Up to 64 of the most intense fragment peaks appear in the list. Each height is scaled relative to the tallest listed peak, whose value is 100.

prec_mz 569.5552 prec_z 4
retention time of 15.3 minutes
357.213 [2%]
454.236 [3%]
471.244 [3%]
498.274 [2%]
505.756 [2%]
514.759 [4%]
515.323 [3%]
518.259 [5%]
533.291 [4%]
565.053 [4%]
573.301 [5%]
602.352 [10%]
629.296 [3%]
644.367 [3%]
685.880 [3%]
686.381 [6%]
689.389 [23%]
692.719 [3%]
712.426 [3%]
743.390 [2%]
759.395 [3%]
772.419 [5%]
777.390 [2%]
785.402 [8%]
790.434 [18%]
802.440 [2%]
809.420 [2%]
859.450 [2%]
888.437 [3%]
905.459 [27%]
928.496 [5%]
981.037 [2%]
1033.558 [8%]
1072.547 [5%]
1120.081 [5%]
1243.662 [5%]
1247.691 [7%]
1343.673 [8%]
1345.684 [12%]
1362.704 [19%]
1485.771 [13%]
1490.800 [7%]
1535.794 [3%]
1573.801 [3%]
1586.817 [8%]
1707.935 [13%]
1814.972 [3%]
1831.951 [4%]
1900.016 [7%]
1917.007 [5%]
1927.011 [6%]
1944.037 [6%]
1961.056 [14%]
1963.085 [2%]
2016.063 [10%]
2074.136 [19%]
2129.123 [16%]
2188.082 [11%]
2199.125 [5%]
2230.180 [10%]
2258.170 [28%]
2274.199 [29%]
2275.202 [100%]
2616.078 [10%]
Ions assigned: y4 = 515.32 | y5 = 602.35 | y6 = 689.39 | y7 = 790.43 | y8 = 905.46 | y9 = 1033.56 | y11 = 1247.69 | y12 = 1362.70 | y13 = 1490.80 | y14^2+ = 802.44 | y15^2+ = 859.45 | y15^3+ = 573.30 | y17 = 1961.06 | y17^2+ = 981.04 | y18 = 2074.14 | b7 = 785.40 | b9^2+ = 514.76 | b12^2+ = 685.88 | b13 = 1485.77 | b13^2+ = 743.39 | b14 = 1586.82 | b17 = 1917.01 | b18 = 2016.06 | b19 = 2129.12 | y7-18 = 772.42 | y8-17 = 888.44 | y12-17 = 1345.68 | y16-18 = 1814.97 | y17-17 = 1944.04 | b9-18^2+ = 505.76 | parent-18^4+ = 565.05 | parent = 2275.20 | int. LKD = 357.21 | int. NLKD = 471.24
Possible identities:
1. SNLKDNLKDTLKDTSSRVIQ - 0.99
Theoretical neutral mass: 2274.2179 Da; Mass error: -11.5 ppm; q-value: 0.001; Source protein: Auxilin (Dnajc6, A0A8I6AMT9); Residues: 90-109; Species: Rattus norvegicus; Observed mass: 2274.192 Da

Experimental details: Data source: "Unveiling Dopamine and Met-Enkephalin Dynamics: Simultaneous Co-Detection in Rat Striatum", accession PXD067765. Sample source (organism): Rattus norvegicus. Released neuropeptides captured on C18 microbeads placed on striatal slices, eluted and analysed by nanoLC-nanoESI-TIMS-MS/MS on a Bruker timsTOF Pro 2. No enzymatic digestion preceded the measurement of these peptides. The instrument was timsTOF Pro 2.